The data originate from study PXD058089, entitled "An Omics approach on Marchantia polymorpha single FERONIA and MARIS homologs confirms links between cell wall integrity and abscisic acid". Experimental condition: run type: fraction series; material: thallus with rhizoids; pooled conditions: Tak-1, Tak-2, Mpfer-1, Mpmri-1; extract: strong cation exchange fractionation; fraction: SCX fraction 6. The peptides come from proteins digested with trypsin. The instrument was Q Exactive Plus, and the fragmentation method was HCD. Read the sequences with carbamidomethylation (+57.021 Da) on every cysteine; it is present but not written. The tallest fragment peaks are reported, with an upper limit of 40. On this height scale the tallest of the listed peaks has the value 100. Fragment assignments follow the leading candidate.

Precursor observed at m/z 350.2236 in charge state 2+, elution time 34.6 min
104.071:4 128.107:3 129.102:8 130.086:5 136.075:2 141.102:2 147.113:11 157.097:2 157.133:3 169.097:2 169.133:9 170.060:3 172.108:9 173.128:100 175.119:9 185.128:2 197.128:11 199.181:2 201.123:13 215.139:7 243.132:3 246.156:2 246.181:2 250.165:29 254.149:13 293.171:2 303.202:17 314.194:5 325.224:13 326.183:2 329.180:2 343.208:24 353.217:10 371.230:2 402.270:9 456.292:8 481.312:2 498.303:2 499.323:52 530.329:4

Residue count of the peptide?
Number of residues: 7.

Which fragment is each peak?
{"y1-H2O": 129.10, "y1-NH3": 130.09, "y1": 147.11, "int VG": 157.10, "int PV-CO": 169.13, "a2": 173.13, "int PV": 197.13, "b2": 201.12, "y2": 246.18, "y5^2": 250.17, "int PVG": 254.15, "y3": 303.20, "int PVGV": 353.22, "y4": 402.27, "y5": 499.32}

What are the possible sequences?
SLPVGVK, 95%

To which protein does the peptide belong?
VWFA domain-containing protein (MARPO_0130s0041, A0A2R6W8B6), residues 314 to 320 (other genes whose proteins hold it: 1).

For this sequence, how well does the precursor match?
Error 0.0 ppm vs. calculated m/z 350.2236.